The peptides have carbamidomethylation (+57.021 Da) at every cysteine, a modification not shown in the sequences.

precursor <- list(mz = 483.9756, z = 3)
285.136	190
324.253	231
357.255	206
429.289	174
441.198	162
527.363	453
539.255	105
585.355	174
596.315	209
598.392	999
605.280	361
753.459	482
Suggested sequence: KVLVSPEVAAVPLK - 90%
Formula: C68H120N16O18; Theoretical neutral mass: 1448.8967 Da; Matched intensity: 57%; Bond coverage: 4 of 13; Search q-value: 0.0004; Observed mass: 1448.905 Da; Residues whose order the peaks leave open: K1-S5, P6-E7, A9-V11, P12-K14
Labelled peaks: y3+ 357.255; y6+ 598.392; b5+ 527.363; b7+ 753.459

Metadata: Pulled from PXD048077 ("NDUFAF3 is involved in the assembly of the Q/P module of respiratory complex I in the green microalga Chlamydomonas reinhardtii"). The sample analysed here came from Chlamydomonas reinhardtii. Experimental condition: material: purified mitochondria; extract: immunoprecipitation eluate. Enzyme used for proteolysis: trypsin. Instrument = Q Exactive.